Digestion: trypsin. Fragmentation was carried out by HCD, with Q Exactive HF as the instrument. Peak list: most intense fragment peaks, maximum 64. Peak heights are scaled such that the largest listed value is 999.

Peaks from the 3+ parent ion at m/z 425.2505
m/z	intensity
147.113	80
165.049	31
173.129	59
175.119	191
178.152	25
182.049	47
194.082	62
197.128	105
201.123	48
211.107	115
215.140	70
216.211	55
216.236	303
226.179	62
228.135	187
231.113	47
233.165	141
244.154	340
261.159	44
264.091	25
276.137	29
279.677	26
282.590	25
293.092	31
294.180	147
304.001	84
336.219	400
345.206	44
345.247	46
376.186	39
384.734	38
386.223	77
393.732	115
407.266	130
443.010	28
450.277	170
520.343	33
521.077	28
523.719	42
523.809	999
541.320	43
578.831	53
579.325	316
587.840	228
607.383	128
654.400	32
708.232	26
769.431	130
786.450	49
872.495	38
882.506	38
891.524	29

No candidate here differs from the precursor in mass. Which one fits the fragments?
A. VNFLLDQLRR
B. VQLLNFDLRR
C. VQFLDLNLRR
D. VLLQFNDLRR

Option C: VQFLDLNLRR.

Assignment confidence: very high, 99%
Ions assigned: y1 (175.12); y4 2+ (279.68); y5 2+ (336.22); y6 (786.45); y6 2+ (393.73); y7 2+ (450.28); y8 2+ (523.81); y9 2+ (587.84); b2 (228.14); y4-NH3 (541.32); y5-NH3 (654.40); y6-NH3 (769.43); y7-NH3 (882.51); y9-H2O 2+ (578.83); y9-NH3 2+ (579.33); b2-NH3 (211.11); int(FL-CO) (233.17); int(FL) (261.16); int(QF) (276.14); int(FLD) (376.19)